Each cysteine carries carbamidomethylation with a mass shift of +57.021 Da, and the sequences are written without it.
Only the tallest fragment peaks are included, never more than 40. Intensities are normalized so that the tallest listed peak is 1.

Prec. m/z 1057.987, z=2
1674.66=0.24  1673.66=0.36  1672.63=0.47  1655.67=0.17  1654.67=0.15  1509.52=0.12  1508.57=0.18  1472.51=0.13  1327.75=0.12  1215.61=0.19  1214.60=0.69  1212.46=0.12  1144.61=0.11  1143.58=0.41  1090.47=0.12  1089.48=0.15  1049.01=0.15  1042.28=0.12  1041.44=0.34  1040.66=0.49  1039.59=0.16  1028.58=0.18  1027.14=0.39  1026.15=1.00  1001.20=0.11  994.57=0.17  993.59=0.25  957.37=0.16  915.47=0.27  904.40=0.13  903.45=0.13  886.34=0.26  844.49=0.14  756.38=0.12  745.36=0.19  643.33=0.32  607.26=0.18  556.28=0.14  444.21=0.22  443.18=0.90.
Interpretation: IHGLADCMQGEM(ox)ISLPGNR, 99%
Modifications: oxidation on M12
Chemical formula: C86H143N27O29S3
Share of listed intensity explained: 43%
Bond coverage: 7 of 18
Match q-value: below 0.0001
Residues whose order the peaks leave open: I1-D6, C7-Q9, G10-E11, P16-R19
Peak annotations: 443.18 is y4+ | 556.28 is y5+ | 643.33 is y6+ | 756.38 is y7+ | 903.45 is y8+ | 1089.48 is y10+ | 1508.57 is y13+ | 607.26 is b6+ | 1212.46 is b11+ | 1472.51 is b13+ | 1672.63 is b15+ | 886.34 is y8-NH3+ | 1654.67 is b15-H2O+ | 1655.67 is b15-NH3+ | 1049.01 is precursor-H2O++ | 444.21 is y4+ isotope | 1090.47 is y10+ isotope | 1509.52 is y13+ isotope | 1673.66 is b15+ isotope

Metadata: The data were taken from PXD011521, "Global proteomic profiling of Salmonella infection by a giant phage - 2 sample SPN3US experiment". Digest: trypsin. Spectrometer: LTQ Orbitrap Velos. Fragments were measured at unit resolution, so match them within 0.5 m/z.